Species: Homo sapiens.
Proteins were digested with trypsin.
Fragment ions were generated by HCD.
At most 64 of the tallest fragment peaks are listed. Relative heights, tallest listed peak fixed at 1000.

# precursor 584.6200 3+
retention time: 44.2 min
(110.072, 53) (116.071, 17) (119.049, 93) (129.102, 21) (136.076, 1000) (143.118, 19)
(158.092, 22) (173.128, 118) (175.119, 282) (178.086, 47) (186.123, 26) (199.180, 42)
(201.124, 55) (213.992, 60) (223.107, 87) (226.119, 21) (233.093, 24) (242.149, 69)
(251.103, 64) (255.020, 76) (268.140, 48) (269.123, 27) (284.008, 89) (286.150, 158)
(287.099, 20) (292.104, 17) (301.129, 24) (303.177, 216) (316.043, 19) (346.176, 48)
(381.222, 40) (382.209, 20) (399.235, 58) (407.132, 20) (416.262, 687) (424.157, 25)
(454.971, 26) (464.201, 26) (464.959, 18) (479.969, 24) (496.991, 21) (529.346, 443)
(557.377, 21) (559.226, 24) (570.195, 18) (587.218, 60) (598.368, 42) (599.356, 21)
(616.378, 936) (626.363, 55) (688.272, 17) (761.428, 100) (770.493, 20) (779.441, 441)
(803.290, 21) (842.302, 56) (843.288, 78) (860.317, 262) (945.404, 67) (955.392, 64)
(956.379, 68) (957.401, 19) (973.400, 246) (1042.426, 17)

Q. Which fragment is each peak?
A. 110.072 H immonium, 136.076 Y immonium, 158.092 y1-NH3, 173.128 internal SL-CO, 175.119 y1, 201.124 internal SL, 223.107 internal YS-CO, 233.093 internal YS-H2O, 242.149 internal IQ, 251.103 internal YS, 286.150 y2-NH3, 287.099 b3, 301.129 internal HY, 303.177 y2, 381.222 y6-H2O++, 399.235 y3-NH3, 407.132 b4-NH3, 416.262 y3, 424.157 b4, 529.346 y4, 559.226 a5, 570.195 b5-NH3, 587.218 b5, 598.368 y5-H2O, 599.356 y5-NH3, 616.378 y5, 688.272 b6, 761.428 y6-H2O, 779.441 y6, 803.290 b7, 842.302 b8-H2O, 843.288 b8-NH3, 860.317 b8, 945.404 a9, 955.392 b9-H2O, 956.379 b9-NH3, 973.400 b9

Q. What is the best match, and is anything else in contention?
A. NGDHYTN[Deamidated]GLYSLIQR, fairly high

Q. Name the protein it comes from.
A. GTPase IMAP family member 2 (GIMAP2, Q9UG22), residues 210 to 224.